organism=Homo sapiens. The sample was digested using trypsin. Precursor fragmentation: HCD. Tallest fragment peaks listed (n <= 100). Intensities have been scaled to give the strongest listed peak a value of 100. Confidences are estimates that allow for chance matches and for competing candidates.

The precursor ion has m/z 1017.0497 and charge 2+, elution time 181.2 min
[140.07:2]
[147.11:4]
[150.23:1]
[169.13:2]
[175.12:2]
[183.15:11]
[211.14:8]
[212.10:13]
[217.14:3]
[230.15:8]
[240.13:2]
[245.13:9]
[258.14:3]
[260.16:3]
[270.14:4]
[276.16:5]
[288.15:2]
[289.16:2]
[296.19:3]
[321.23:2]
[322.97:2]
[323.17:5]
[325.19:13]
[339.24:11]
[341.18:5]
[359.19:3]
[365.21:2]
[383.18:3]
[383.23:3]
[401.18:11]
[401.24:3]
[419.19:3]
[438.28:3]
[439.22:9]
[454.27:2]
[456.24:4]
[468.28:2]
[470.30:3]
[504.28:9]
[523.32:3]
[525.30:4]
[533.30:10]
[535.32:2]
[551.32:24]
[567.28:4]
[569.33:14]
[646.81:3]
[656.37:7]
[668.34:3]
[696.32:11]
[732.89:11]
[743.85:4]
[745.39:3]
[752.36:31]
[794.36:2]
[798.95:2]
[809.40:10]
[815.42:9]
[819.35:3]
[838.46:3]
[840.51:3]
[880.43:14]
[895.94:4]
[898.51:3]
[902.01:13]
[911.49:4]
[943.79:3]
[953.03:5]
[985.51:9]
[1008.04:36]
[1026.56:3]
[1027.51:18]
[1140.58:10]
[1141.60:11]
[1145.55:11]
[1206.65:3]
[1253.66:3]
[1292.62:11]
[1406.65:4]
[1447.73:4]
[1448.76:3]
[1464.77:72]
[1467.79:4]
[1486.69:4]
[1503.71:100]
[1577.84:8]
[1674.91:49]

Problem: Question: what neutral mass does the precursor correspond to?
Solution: Neutral mass: 2032.085 Da; formula: (m/z − 1.00728) × 2.

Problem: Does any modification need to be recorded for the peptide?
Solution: No.

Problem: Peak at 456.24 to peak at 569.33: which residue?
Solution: Observed 113.09, residue mass 113.08, matched to leucine or isoleucine (L/I).

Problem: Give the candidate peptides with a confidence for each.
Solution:
#1 ETKPIPNLIFAIEQYEK (confidence 99%)

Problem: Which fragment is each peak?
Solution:
* 147.11 = y1
* 276.16 = y2
* 439.22 = y3
* 567.28 = y4
* 696.32 = y5
* 809.40 = y6
* 880.43 = y7
* 1027.51 = y8
* 1140.58 = y9
* 1253.66 = y10
* 1464.77 = y12
* 732.89 = y12 2+
* 1577.84 = y13
* 1674.91 = y14
* 902.01 = y15 2+
* 359.19 = b3
* 456.24 = b4
* 569.33 = b5
* 258.14 = y2-H2O
* 1447.73 = y12-NH3
* 341.18 = b3-H2O
* 551.32 = b5-H2O
* 1008.04 = p-H2O 2+
* 183.15 = internal PI-CO
* 211.14 = internal PI
* 212.10 = internal PN
* 230.15 = internal TK
* 325.19 = internal IPN
* 339.24 = internal KPI
* 535.32 = internal PIPNL
* 656.37 = internal PNLIFA
Likely also present: LMSSLPNFC(+57.02)GIFNHLER, charge 2, m/z 1018.00; its peaks: y1 175.12, b2 245.13, b4 419.19, y5 668.34, y6 815.42, y9 1145.55, y10 1292.62, y11 1406.65, y12 1503.71